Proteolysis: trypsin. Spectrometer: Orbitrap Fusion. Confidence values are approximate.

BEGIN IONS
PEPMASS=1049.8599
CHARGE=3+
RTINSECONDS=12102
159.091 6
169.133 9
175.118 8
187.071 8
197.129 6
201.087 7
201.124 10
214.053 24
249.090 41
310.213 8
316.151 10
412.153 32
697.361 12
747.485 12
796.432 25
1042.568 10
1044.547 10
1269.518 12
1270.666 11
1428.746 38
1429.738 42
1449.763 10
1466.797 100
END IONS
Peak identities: 697.361 [y6], 796.432 [y7 +V], 1042.568 [y9 +FV], 1270.666 [y11 +LD], 1466.797 [y13 +PV], 249.090 [b2 +TM(+15.99)], 412.153 [b3 +Y], 1269.518 [b11], 1449.763 [y13-NH3], 169.133 [internal VP-CO], 187.071 [internal GE], 197.129 [internal VP], 201.087 [internal AE], 310.213 [internal PVL], 316.151 [internal TDV]
Match: TM(+15.99)YVETDVQGELAEVPVLDFVVNHEGLK [0.90]
Modifications: oxidation on M2; Elemental formula: C140H219N33O47S; Stretches of unproven order: T1-M2, V4-E11, L12-V15, P16-V17, L18-D19, F20-V21, N23-K28